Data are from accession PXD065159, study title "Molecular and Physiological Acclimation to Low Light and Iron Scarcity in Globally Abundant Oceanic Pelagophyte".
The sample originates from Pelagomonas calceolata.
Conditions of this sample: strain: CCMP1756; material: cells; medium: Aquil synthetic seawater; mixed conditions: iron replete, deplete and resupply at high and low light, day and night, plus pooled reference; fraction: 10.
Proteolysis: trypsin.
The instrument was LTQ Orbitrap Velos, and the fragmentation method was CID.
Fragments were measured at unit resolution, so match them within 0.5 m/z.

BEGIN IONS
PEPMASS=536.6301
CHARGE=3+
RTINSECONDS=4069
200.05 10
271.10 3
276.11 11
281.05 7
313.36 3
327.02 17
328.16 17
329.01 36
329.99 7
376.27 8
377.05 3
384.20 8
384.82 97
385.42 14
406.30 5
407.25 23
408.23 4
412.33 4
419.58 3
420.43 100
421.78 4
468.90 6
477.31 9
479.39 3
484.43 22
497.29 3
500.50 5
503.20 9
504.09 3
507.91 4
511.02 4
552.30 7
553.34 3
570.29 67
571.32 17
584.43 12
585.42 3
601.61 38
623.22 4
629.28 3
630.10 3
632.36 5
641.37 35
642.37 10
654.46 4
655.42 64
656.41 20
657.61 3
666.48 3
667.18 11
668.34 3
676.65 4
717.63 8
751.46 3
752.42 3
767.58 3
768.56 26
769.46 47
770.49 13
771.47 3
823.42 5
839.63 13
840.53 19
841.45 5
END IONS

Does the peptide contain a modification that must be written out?
Yes. Reportable: a TMT 6/10/11-plex tag on the N-terminus.

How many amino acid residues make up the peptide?
It has 13 residues.

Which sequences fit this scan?
[TMT6plex]-GSPLALAQAYMTR (prob. 99%)

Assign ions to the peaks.
420.43 is b7²⁺, 384.82 is b6²⁺, 570.29 is y4, 655.42 is b5, 769.46 is y6, 601.61 is b10²⁺, 641.37 is y5, 768.56 is b6, 407.25 is y3, 484.43 is b8²⁺, 656.41 is b5 iso1, 840.53 is y7, 571.32 is y4 iso1, 385.42 is y6²⁺, 839.63 is b7, 770.49 is y6 iso1, 584.43 is b4, 667.18 is b11²⁺, 276.11 is y2, 642.37 is y5 iso1, 477.31 is y8²⁺, 717.63 is b12²⁺, 552.30 is y4-H2O, 841.45 is y7 iso1, 408.23 is y3 iso1, 752.42 is y6-NH3, 585.42 is b4 iso1